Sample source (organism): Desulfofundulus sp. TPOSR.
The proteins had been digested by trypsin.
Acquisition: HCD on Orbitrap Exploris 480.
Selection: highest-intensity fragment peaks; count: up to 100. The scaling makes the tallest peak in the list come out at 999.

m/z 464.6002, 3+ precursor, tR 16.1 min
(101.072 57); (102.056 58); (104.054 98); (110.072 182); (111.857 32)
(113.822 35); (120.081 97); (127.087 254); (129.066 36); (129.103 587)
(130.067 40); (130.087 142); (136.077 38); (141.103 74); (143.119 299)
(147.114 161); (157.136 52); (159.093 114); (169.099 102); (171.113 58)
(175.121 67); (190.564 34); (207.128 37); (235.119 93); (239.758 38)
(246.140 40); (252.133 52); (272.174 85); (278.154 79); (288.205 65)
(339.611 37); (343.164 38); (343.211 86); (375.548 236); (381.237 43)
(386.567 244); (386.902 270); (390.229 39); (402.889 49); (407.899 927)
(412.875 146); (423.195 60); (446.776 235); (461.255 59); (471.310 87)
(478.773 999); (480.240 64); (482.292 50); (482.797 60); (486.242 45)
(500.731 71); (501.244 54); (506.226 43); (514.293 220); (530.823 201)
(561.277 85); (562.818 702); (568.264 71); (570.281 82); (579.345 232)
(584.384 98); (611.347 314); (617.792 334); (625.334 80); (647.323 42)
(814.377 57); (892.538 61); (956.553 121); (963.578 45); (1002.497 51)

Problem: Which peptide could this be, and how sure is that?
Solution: GLPPAPQM(ox)IKAPR, 0.99

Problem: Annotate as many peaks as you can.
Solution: {"175.121": "y1", "272.174": "y2", "343.211": "y3", "471.310": "y4", "584.384": "y5", "956.553": "y8", "478.773": "y8(2+)", "514.293": "y9(2+)", "562.818": "y10(2+)", "375.548": "y10(3+)", "611.347": "y11(2+)", "407.899": "y11(3+)", "171.113": "b2", "892.538": "y8-CH4SO", "446.776": "y8-CH4SO(2+)", "963.578": "y9-CH4SO", "482.292": "y9-CH4SO(2+)", "530.823": "y10-CH4SO(2+)", "579.345": "y11-CH4SO(2+)", "143.119": "a2", "486.242": "internal PQM(ox)I", "101.072": "imm. Q", "104.054": "imm. M", "482.797": "y9-CH4SO(2+) M+1"}